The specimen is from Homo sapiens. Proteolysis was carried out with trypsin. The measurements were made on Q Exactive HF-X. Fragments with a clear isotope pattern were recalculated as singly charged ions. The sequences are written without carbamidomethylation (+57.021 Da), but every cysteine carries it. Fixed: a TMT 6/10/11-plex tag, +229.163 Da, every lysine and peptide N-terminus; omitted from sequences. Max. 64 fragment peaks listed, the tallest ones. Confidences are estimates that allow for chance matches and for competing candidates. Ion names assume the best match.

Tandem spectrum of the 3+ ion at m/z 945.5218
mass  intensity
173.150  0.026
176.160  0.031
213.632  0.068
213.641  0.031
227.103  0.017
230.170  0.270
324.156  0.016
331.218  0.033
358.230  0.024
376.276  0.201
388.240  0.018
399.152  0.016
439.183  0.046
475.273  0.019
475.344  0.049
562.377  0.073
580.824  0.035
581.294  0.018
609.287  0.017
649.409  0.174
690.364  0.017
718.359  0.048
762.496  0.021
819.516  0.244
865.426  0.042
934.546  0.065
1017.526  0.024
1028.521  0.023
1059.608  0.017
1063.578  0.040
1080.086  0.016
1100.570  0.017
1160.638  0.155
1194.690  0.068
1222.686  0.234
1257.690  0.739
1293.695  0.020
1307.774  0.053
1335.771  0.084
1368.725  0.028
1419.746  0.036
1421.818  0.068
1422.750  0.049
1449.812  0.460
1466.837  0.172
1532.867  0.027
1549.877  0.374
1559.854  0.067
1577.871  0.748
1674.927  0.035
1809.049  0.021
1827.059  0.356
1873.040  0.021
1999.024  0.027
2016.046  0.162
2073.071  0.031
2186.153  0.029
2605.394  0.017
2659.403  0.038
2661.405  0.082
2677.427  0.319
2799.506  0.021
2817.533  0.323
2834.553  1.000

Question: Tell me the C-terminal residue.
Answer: Lysine, written K.

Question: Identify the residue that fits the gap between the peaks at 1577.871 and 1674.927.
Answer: The spacing of 97.056 matches proline (P), whose residue mass is 97.053.

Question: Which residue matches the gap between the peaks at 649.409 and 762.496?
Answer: The interval measures 113.087 and matches leucine or isoleucine (L/I), residue mass 113.084.

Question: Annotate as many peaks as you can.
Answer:
- y1 +K, 376.276
- y2 +V, 475.344
- y3 +S, 562.377
- y4 +S, 649.409
- y5 +I, 762.496
- y6 +G, 819.516
- y7 +D, 934.546
- y8 +E, 1063.578
- y9 +P, 1160.638
- y9^2, 580.824
- y10 +P, 1257.690
- b1 +T, 331.218
- b2 +G, 388.240
- b3 +S, 475.273
- b5 +NE, 718.359
- b6 +F, 865.426
- b7 +K, 1222.686
- b8 +L, 1335.771
- b9 +N, 1449.812
- b10 +Q, 1577.871
- b11 +P, 1674.927
- b14 +PED, 2016.046
- b15 +G, 2073.071
- b16 +I, 2186.153
- y11-NH3, 1368.725
- b10-H2O, 1559.854
- b14-NH3, 1999.024
- b15-NH3^2, 1028.521
- a5, 690.364
- a7, 1194.690
- a8, 1307.774
- a9, 1421.818
- a10, 1549.877
- prec, 2834.553
- int PE, 227.103
- int PPE, 324.156
- int PEDG, 399.152
- int PPED, 439.183
- int PPEDGI, 609.287
- intact tag, 230.170

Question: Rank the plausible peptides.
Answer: TGSNEFKLNQPPEDGISSVK (prob. 99%)

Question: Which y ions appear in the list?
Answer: y1, y2, y3, y4, y5, y6, y7, y8, y9 and y10.

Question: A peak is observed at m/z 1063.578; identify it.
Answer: m/z 1063.578, ion y8, the last 8 residues (EDGISSVK), charge 1+.

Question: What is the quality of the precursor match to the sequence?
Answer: By calculation the m/z is 945.5216, which means an error of +0.2 ppm.

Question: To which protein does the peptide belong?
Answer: Mitotic checkpoint protein BUB3 (BUB3, O43684), residues 2 to 21.